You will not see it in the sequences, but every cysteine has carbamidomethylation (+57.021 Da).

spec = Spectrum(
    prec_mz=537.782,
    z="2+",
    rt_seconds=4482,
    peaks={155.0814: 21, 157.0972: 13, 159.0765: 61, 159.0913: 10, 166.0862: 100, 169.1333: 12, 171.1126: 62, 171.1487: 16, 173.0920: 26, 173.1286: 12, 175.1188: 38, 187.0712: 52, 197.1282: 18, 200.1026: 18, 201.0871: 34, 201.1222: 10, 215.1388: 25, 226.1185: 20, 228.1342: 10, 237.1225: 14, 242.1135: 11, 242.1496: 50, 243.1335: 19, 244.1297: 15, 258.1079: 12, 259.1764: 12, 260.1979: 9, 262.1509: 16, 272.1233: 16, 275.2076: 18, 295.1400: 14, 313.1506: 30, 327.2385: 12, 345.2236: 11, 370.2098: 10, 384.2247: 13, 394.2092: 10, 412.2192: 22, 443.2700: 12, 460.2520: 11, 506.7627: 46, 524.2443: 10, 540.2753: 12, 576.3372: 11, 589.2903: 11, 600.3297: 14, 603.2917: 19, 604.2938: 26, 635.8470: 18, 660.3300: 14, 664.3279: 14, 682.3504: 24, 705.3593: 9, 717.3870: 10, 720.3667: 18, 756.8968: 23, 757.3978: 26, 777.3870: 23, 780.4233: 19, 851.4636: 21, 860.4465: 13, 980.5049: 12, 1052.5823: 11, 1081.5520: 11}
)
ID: VAAQPGSAVGAF [99%]
Chemical formula: C48H75N13O15 | Theoretical neutral mass: 1073.5506 Da | Bond coverage: 6 of 11 | Species: Ruegeria pomeroyi | Order not shown by the fragments: V1-A2, P5-A8, V9-G10
Explained peaks:
- 166.0862: y1
- 171.1126: b2
- 228.1342: int. AVG
- 237.1225: y2
- 242.1135: int. PGS
- 242.1496: b3
- 313.1506: int. PGSA
- 370.2098: b4
- 412.2192: int. PGSAV
- 682.3504: b8
- 705.3593: y8

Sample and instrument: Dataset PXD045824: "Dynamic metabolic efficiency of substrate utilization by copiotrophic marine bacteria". Species listed for the study: Alteromonas macleodii and Ruegeria pomeroyi DSS-3. Conditions of this sample: strain: DSS-3; material: cells; medium: glucose + acetate. Digestion enzyme: trypsin. Measurements were performed with Orbitrap Fusion as the instrument.